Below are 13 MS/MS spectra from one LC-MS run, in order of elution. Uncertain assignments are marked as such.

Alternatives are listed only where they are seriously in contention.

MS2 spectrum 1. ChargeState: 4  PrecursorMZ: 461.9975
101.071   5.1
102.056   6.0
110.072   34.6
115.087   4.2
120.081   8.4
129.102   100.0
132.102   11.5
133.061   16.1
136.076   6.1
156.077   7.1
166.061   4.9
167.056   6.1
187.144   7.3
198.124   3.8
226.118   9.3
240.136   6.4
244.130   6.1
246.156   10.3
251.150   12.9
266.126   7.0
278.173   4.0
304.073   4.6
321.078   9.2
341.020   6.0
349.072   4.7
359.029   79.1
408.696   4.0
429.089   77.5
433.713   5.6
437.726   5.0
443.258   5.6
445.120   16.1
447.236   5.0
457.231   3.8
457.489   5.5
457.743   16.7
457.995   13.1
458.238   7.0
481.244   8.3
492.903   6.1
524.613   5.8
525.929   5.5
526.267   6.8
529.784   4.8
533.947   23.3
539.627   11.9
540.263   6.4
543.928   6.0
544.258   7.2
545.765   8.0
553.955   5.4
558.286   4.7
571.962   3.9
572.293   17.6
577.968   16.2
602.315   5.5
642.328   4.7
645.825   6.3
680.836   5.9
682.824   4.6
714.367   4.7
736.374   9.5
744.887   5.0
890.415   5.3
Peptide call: IRERSLESSQRQEAR (almost certain)
Fragment assignments: b13³⁺ 533.947, precursor-NH3⁴⁺ 457.743, y14³⁺ 577.968, precursor-NH3⁴⁺ M+1 457.995, y2 246.156, y8²⁺ 481.244, y9²⁺ 545.765, y13³⁺ M+1 526.267, y11²⁺ 645.825, Imm-E 102.056, y10²⁺ 602.315, precursor-H2O⁴⁺ 457.489, y13³⁺ 525.929, Imm-Q 101.071, y7²⁺ 437.726, b9²⁺ 529.784, y5-NH3 642.328, b4²⁺ 278.173

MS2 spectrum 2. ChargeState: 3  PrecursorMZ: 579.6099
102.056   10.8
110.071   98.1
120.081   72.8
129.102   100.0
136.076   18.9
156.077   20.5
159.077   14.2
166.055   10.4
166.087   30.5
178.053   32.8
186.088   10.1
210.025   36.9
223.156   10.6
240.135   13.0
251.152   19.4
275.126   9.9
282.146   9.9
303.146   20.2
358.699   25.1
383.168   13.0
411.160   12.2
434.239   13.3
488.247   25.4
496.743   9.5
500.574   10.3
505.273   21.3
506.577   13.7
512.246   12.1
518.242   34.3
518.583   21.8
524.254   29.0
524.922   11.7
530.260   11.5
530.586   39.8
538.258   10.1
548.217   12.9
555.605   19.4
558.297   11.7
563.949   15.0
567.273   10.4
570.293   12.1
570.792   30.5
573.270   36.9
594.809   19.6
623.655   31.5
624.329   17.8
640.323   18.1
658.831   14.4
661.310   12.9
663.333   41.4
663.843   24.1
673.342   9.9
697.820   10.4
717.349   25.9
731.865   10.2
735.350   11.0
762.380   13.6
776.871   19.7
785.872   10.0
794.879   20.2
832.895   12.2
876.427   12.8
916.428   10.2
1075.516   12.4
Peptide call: ASDHHLTEEERKHF via the M+1 peak (almost certain)
Fragment assignments: Imm-H 110.071, Imm-F 120.081, y10²⁺ 663.333, precursor-H2O³⁺ 573.270, y1 166.087, b12²⁺ 717.349, y11³⁺ 488.247, y5²⁺ 358.699, y2 303.146, b13-H2O²⁺ 776.871, y9²⁺ 594.809, b2 159.077, a4 383.168, b5 548.217, b6 661.310, y8 1075.516, b4 411.160, y13²⁺ 832.895, Imm-E 102.056, y11²⁺ 731.865, y8²⁺ 538.258, b13²⁺ 785.872

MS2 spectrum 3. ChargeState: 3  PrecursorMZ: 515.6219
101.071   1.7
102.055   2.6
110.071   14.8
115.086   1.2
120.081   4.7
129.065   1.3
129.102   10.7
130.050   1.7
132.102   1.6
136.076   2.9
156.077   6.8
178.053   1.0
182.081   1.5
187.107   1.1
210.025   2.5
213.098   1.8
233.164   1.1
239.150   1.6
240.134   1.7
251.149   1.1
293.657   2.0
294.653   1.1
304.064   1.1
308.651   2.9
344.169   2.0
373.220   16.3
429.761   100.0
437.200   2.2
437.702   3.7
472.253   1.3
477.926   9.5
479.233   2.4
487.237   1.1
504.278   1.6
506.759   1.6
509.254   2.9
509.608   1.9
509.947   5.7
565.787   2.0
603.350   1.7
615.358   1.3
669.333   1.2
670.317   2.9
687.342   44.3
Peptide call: KTREGN[+0.9840]VRVSREL (highly likely)
Fragment assignments: y7²⁺ 429.761, b6 687.342, precursor-NH3³⁺ 509.947, b6-NH3 670.317, Imm-E 102.055, b6²⁺ 344.169, y5 603.350, y4 504.278, y1 132.102, internal VSRE 472.253, b6-H2O 669.333, internal VS 187.107

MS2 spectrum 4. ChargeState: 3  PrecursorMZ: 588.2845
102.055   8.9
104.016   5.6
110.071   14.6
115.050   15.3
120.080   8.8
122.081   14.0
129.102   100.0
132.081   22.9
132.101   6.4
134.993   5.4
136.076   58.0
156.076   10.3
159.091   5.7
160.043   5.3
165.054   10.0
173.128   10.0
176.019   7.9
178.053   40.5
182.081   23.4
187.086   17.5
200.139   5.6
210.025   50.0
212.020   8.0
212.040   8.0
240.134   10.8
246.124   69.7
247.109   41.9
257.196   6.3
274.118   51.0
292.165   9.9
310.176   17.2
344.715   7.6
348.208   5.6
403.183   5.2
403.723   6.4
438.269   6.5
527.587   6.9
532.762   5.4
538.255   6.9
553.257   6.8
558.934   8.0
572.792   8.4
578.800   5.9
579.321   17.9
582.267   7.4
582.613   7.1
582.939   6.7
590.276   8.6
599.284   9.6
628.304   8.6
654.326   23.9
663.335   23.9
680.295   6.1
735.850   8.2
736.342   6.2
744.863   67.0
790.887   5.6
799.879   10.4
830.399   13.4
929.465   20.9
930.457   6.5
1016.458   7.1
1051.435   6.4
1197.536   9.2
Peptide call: SWYKDEEEKEKKY via the M+1 peak (almost certain)
Fragment assignments: a2 246.124, y11²⁺ 744.863, Imm-Y 136.076, b2 274.118, y10-H2O²⁺ 654.326, y10²⁺ 663.335, y1 182.081, y2 310.176, y2-H2O 292.165, y9²⁺ 599.284, Imm-E 102.055, y9-H2O²⁺ 590.276, y11-H2O²⁺ 735.850, precursor-NH3³⁺ 582.267, y3 438.269, y6-H2O²⁺ 403.723, internal KK 257.196, y11-NH3²⁺ 736.342, b5 680.295, Imm-W 159.091, b12²⁺ 790.887, y5²⁺ 348.208, y8-H2O²⁺ 532.762

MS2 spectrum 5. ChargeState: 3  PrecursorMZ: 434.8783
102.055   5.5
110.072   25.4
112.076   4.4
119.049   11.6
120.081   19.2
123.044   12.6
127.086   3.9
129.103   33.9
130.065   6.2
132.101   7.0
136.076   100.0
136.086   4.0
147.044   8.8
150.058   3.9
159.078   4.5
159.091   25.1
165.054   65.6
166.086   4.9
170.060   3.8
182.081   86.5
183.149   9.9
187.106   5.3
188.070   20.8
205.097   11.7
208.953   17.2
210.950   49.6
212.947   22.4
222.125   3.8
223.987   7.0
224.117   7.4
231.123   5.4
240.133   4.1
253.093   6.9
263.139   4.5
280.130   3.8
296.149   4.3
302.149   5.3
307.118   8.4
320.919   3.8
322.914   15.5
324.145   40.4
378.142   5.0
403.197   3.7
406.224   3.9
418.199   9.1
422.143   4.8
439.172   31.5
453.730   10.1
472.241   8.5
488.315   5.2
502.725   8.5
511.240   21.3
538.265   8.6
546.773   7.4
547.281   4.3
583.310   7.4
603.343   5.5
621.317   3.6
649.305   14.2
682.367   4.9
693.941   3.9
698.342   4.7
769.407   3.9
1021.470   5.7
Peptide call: WHDPIKEDVY via the M+1 peak (almost certain)
Fragment assignments: Imm-Y 136.076, y1 182.081, b2 324.145, b3 439.172, Imm-H 110.072, Imm-W 159.091, b8²⁺ 511.240, b5 649.305, b7²⁺ 453.730, internal KEDV 472.241, b8-NH3²⁺ 502.725, internal PIKED 583.310, internal HD 253.093, b8 1021.470, Imm-E 102.055, y2-H2O 263.139, a2 296.149, a5 621.317

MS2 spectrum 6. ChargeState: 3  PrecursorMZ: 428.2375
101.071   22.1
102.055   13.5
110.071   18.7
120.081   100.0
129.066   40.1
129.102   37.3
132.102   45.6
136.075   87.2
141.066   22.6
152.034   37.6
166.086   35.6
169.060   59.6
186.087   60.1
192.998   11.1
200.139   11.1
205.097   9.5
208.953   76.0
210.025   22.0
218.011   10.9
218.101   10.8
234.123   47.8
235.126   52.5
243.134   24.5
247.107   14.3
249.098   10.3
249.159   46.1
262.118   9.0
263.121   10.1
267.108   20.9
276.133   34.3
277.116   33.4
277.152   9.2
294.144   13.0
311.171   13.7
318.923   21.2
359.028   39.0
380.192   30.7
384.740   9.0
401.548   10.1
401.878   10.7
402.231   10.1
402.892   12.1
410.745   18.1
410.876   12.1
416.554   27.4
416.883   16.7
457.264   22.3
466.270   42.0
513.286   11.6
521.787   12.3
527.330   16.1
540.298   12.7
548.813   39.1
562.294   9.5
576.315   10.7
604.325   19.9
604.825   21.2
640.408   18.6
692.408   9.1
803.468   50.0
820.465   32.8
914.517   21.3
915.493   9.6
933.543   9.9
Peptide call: GQYLERLKQF via the M+1 peak (almost certain)
Fragment assignments: Imm-F 120.081, Imm-Y 136.075, b2 186.087, b2-NH3 169.060, y8²⁺ 548.813, y1 166.086, y2-H2O 276.133, y2-NH3 277.116, y6 820.465, Imm-Q 101.071, y9-NH3²⁺ M+1 604.825, y9-NH3²⁺ 604.325, internal ERLK 527.330, Imm-E 102.055, y2 294.144, y8-NH3²⁺ 540.298, y6-NH3²⁺ 402.231, y7 933.543, internal YLER 562.294

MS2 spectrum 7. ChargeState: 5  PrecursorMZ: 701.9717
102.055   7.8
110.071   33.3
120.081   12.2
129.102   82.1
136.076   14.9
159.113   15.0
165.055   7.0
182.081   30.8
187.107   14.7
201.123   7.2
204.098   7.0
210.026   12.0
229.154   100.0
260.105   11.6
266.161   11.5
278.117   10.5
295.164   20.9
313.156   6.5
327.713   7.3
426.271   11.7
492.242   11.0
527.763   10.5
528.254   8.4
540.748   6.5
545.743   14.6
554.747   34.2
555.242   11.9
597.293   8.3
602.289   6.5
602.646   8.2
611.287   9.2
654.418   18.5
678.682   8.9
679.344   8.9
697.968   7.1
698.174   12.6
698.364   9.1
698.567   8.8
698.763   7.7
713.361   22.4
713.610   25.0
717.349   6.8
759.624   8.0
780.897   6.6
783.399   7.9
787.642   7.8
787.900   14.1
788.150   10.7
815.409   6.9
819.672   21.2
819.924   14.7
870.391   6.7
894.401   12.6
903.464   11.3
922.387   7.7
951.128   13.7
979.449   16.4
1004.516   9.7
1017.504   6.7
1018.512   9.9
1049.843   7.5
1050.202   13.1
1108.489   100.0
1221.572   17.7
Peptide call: HKDFPIAKGERQSPVDIDTHTAKYDPSLKPL via the M+2 peak (highly likely)
Fragment assignments: y2 229.154, Imm-H 110.071, y6 654.418, Imm-Y 136.076, b14-NH3²⁺ 787.900, precursor-NH3⁵⁺ 698.174, Imm-F 120.081, internal PSLK 426.271, b2 266.161, b16²⁺ 903.464, b18³⁺ 678.682, b4 528.254, b16³⁺ 602.646, Imm-E 102.055, y6²⁺ 327.713, precursor-H2O⁵⁺ 697.968, b22³⁺ 815.409, b18²⁺ 1017.504, b5²⁺ 313.156

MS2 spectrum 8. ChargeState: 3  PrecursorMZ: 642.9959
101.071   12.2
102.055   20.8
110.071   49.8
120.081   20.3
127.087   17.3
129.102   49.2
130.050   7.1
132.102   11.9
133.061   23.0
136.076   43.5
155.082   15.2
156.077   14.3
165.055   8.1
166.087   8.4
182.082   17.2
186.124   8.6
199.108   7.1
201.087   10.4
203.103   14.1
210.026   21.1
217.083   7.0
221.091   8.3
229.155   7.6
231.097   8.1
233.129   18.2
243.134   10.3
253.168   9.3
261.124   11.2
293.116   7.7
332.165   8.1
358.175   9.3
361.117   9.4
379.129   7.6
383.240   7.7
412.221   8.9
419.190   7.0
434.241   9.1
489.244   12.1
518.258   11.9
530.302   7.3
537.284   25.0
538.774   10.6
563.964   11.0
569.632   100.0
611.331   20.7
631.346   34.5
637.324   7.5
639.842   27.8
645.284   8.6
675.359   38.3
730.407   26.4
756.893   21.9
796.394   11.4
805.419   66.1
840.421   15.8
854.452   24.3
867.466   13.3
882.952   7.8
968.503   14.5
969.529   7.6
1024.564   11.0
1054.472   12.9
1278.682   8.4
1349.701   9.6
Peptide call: YGPPYAGPGVTHVIVRED (almost certain)
Fragment assignments: y16³⁺ 569.632, y15²⁺ 805.419, Imm-H 110.071, Imm-Y 136.076, y13²⁺ 675.359, y5 631.346, y12²⁺ 639.842, y6 730.407, y15³⁺ 537.284, y14²⁺ 756.893, Imm-E 102.055, y11²⁺ 611.331, y8 968.503, y7 867.466, y4 518.258, y13 1349.701, internal PPY 358.175, y7²⁺ 434.241, y12 1278.682, b2 221.091, precursor-NH3³⁺ 637.324, y3 419.190

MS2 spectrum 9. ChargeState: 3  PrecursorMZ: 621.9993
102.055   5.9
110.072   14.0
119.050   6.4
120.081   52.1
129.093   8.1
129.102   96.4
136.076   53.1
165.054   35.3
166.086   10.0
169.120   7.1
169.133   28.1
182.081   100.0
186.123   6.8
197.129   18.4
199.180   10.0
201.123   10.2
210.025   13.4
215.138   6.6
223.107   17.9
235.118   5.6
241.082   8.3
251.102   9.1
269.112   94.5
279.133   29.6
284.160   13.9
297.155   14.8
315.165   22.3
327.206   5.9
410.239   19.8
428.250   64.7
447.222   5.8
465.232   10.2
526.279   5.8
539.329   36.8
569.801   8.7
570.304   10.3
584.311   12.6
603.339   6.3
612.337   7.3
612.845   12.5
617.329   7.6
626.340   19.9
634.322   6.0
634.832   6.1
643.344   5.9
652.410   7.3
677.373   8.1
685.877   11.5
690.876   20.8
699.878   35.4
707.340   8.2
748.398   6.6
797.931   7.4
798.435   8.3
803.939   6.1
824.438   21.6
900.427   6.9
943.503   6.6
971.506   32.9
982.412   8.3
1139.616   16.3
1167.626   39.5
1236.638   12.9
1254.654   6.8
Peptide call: EGKIPGTNRQGIFPVSY via the M+1 peak (almost certain)
Fragment assignments: y1 182.081, y2 269.112, b4 428.250, Imm-Y 136.076, Imm-F 120.081, b13²⁺ 699.878, internal PV-CO 169.133, b3 315.165, b13-H2O²⁺ 690.876, b12²⁺ 626.340, b4-H2O 410.239, internal PV 197.129, b3-H2O 297.155, internal PVS 284.160, b11²⁺ M+1 570.304, y4 465.232, y2-H2O 251.102, b11²⁺ 569.801, b15²⁺ M+1 798.435, b12-H2O²⁺ 617.329, b15²⁺ 797.931, internal GK 186.123, b14²⁺ 748.398, a1 102.055, y4-H2O 447.222

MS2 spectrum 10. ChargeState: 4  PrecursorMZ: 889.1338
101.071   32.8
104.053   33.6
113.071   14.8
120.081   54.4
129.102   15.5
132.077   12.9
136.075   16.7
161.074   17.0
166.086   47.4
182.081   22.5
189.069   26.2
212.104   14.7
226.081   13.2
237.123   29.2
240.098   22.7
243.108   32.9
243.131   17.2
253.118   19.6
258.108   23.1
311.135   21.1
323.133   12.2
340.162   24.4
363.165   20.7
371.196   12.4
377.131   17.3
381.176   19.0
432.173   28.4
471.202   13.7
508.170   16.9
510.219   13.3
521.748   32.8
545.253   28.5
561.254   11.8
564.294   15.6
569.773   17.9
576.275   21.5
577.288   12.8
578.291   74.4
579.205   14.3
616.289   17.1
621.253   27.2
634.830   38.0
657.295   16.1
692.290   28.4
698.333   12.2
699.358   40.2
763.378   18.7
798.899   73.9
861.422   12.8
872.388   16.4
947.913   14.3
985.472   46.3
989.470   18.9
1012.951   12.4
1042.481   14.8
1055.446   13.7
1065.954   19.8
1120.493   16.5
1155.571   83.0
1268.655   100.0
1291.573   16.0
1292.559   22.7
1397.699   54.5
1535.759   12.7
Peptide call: GMMGMLASQQN[+0.9840]QSGPSGNNQNQGNMQREPNQAF via the M+1 peak (less likely); else GMMGMLASQQNQSGPSGNNQN[+0.9840]QGNMQREPNQAF via the M+1 peak (less likely); else GMMGMLASQQNQSGPSGNNQNQGN[+0.9840]MQREPNQAF via the M+1 peak (less likely); else GMMGMLASQQNQSGPSGNN[+0.9840]QNQGNMQREPNQAF via the M+1 peak (less likely)
Fragment assignments for the first candidate: Imm-F 120.081, y1 166.086, Imm-M 104.053, Imm-Q 101.071, y2 237.123, b7 692.290, b6 621.253, b2 189.069, internal PNQ 340.162, y5 576.275, y19²⁺ 1065.954, y8 989.470, b4 377.131, a2 161.074, b5 508.170, y11 1291.573, y7 861.422

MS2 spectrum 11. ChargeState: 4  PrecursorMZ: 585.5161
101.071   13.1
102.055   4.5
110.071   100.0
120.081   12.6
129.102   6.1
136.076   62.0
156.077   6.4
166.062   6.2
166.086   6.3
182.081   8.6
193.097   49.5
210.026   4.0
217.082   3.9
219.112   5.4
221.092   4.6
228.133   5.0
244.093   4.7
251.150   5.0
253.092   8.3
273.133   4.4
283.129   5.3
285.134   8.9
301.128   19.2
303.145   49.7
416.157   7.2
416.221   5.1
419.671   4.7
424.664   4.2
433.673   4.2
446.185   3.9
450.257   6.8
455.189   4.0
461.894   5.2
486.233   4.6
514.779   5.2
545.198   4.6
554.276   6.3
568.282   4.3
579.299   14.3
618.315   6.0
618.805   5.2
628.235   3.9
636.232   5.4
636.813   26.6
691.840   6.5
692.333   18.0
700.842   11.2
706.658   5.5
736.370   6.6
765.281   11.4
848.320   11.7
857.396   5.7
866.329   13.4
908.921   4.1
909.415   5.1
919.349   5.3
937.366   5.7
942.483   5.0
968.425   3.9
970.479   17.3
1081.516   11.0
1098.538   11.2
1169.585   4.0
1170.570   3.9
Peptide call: GYYHDETAQDEEDRVLIHF via the M+2 peak (almost certain)
Fragment assignments: Imm-H 110.071, Imm-Y 136.076, y2 303.145, a2 193.097, y10²⁺ 636.813, internal YH 301.128, y11-NH3²⁺ 692.333, y9²⁺ 579.299, b7 866.329, Imm-Q 101.071, Imm-F 120.081, b7-H2O 848.320, b6 765.281, y11²⁺ 700.842, y2-H2O 285.134, internal HD 253.092, internal YHD 416.157, y7²⁺ 450.257, y11-H2O²⁺ 691.840, y1 166.086, b8 937.366, b8-H2O 919.349, y8²⁺ 514.779, y15²⁺ M+1 909.415, internal IH 251.150, internal QD 244.093, internal YHDE 545.198, b2 221.092, Imm-E 102.055, internal YH-CO 273.133, b7-H2O²⁺ 424.664, b7²⁺ 433.673, y15²⁺ 908.921

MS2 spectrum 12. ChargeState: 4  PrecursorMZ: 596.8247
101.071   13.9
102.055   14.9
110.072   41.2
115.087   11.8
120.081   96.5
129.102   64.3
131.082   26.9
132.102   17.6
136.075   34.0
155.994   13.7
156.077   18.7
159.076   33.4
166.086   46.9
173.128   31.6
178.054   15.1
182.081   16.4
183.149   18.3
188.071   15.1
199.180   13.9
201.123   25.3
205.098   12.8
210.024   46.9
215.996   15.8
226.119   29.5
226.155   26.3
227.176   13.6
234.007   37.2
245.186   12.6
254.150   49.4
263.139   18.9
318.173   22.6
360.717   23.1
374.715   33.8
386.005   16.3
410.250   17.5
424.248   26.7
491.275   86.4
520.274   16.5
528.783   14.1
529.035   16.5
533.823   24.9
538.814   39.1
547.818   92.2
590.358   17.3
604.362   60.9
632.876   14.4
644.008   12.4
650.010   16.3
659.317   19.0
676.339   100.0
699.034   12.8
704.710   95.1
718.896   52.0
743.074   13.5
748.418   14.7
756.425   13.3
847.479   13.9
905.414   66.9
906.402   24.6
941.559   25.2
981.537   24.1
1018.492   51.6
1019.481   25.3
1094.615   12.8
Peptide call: ASLPQVERGVSKIIGGDPKGNNF via the M+1 peak (highly likely)
Fragment assignments: y6 676.339, Imm-F 120.081, y20³⁺ 704.710, y9 905.414, y10 1018.492, b3-H2O 254.150, y1 166.086, b2 159.076, a2 131.082, y6-NH3 659.317, y20⁴⁺ M+1 529.035, Imm-E 102.055, y20⁴⁺ 528.783, Imm-Q 101.071

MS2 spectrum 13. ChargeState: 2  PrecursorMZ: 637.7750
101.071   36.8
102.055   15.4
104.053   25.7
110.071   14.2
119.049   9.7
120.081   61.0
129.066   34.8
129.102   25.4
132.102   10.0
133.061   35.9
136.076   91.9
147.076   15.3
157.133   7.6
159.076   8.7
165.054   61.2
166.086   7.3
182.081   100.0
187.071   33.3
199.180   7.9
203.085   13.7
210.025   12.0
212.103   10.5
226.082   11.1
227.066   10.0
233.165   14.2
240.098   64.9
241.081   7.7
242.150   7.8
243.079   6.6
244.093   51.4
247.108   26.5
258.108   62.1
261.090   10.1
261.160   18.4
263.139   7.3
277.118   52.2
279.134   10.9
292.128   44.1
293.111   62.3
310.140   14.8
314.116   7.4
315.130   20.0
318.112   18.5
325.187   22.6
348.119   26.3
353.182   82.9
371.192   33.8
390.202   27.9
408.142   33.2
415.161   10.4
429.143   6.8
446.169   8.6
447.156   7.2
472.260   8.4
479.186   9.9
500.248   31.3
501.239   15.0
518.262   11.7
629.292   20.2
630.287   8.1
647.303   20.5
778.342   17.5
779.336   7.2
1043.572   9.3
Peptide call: EQLFEMADQY via the M+1 peak (almost certain)
Fragment assignments: y1 182.081, Imm-Y 136.076, b3-H2O 353.182, b2-H2O 240.098, y2-NH3 293.111, b2 258.108, Imm-F 120.081, internal FE 277.118, internal DQ 244.093, y2-H2O 292.128, Imm-Q 101.071, b3 371.192, internal AD 187.071, y3-NH3 408.142, b4-H2O 500.248, internal LFE 390.202, Imm-M 104.053, b5 647.303, b5-H2O 629.292, internal ADQ 315.130, internal MAD 318.112, internal LF 261.160, b6 778.342, a1 102.055, b4-NH3 501.239, y2 310.140, internal LF-CO 233.165, internal MA 203.085, b4 518.262, internal EM 261.090, internal AD-CO 159.076, internal MADQ 446.169, internal QL 242.150, b2-NH3 241.081, internal EMAD 447.156, internal EM-H2O 243.079

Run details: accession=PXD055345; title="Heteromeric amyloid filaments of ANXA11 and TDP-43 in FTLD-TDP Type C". This sample is of Homo sapiens origin. The sample: material: prefrontal cortex, sarkosyl-insoluble filament extract; clinical group: FTLD-TDP type C; extract: sarkosyl-insoluble, chymotrypsin digest; fraction: 1. The digest was prepared with chymotrypsin. Instrument: Q Exactive Plus (fragmentation by HCD).